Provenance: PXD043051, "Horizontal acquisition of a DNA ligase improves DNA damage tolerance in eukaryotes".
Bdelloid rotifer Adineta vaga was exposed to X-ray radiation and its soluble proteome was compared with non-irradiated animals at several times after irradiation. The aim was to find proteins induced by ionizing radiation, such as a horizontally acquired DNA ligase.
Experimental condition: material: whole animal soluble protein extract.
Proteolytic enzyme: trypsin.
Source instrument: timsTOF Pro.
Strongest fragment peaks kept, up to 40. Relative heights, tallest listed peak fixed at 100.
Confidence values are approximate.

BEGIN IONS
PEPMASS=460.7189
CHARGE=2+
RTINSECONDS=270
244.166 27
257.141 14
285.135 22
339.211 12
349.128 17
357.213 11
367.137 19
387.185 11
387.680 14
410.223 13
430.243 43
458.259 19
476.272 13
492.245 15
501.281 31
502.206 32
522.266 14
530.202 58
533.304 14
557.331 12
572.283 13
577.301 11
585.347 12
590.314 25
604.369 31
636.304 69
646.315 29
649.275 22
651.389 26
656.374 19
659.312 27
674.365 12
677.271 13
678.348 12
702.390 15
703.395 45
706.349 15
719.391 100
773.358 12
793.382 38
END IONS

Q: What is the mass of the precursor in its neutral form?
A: Neutral mass: 919.423 Da; formula: (m/z − 1.00728) × 2.

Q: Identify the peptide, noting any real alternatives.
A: FHDNYPK, high

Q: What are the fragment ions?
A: 244.166 y2, 257.141 a2, 285.135 b2, 387.185 y6++, 636.304 y5, 649.275 a5, 677.271 b5, 773.358 y6

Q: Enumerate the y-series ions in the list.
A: y2, y5 and y6.

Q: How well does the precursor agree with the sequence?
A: Calculation gives m/z 460.7167, hence an error of +4.8 ppm.